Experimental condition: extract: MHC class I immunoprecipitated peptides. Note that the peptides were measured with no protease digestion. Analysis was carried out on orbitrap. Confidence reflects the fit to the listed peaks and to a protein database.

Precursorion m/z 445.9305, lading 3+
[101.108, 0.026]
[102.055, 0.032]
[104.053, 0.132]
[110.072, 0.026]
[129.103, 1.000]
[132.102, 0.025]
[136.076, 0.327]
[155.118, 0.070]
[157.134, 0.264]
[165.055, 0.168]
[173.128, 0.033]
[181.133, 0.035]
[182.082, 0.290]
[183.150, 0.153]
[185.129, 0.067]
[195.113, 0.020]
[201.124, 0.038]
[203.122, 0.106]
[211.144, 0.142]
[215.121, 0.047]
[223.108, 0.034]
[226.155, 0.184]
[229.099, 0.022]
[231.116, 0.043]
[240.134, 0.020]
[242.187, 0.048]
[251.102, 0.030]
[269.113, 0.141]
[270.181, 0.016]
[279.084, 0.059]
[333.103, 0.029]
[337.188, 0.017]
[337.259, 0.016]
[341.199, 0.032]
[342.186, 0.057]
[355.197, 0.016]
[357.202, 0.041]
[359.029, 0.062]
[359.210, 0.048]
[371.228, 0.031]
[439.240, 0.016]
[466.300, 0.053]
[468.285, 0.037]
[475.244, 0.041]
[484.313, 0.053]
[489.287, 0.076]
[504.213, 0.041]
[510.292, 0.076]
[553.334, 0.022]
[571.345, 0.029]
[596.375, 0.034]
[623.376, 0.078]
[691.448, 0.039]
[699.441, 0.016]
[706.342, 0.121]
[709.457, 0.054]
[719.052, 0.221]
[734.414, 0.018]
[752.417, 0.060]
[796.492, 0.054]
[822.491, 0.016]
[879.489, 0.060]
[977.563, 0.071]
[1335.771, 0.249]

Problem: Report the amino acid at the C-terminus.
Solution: It is tyrosine (Y).

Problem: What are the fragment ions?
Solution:
182.082	y_1 +Y
269.113	y_2 +S
510.292	y_4 +KL
623.376	y_5 +L
752.417	y_6 +E
977.563	y_8 +PK
489.287	y_8++
359.210	b_3 +KVM
357.202	b_6++ +PKE
251.102	y_2-H2O
734.414	y_6-H2O
211.144	b_2-NH3
341.199	b_3-H2O
342.186	b_3-NH3
439.240	b_4-NH3
101.108	a_1
1335.771	prec
337.188	internal PKE-H2O
355.197	internal PKE
371.228	internal KEL
468.285	internal PKEL
484.313	internal ELKL
596.375	internal PKELK
709.457	internal PKELKL
102.055	immonium E
104.053	immonium M
136.076	immonium Y

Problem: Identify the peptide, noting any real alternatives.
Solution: KVMPKELKLSY
Conf.: 0.99

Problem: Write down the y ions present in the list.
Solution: y1, y2, y4, y5, y6 and y8.

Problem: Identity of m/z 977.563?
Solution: What appears at m/z 977.563 is y_8, namely the last 8 residues (PKELKLSY), charge 1+.